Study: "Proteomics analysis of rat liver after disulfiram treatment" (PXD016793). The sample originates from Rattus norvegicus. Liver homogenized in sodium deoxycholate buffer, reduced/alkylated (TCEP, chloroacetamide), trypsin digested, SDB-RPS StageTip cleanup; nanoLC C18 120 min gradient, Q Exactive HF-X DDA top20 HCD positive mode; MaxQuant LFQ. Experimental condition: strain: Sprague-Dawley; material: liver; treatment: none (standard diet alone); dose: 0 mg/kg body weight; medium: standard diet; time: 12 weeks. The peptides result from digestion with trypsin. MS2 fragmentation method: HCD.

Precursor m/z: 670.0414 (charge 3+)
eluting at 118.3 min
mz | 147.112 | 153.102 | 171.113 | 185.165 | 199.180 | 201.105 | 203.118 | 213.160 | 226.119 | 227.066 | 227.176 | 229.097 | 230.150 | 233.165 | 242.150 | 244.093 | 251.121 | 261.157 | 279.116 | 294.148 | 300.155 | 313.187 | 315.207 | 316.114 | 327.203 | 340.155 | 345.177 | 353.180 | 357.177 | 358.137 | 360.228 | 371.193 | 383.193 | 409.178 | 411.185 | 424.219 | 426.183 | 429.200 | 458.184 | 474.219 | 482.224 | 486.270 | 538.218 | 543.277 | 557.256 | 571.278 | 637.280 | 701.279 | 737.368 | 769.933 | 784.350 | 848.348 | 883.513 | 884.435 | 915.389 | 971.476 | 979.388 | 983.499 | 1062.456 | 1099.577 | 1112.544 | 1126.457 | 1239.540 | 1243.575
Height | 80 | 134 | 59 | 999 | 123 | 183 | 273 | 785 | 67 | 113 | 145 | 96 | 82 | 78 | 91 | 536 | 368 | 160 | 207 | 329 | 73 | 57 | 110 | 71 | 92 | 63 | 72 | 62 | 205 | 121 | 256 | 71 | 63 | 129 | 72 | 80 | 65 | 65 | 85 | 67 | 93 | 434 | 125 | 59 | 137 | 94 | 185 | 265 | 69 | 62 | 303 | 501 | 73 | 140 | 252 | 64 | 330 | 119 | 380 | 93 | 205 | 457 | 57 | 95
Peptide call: DQLIVNLLKEEQVPQNK
Posterior probability: 99%
Alternatives: none
Mods: none
Matched intensity: 16%
Measured neutral mass: 2007.102 Da
Peak labels: y1 at 147.112 | y2 at 261.157 | y4 at 486.270 | y8 at 971.476 | y9 at 1099.577 | y13²⁺ at 769.933 | b2 at 244.093 | b3 at 357.177 | b2-NH3 at 227.066 | b3-NH3 at 340.155
Apparently also in the isolation window: VLFMFYEDM[+15.9949]K (2+, m/z 669.81): b2 at 213.160 | y2 at 294.148 | b3 at 360.228 | y3 at 409.178 | y4 at 538.218 | y5 at 701.279 | y6 at 848.348 | y7 at 979.388 | y8 at 1126.457 | y9 at 1239.540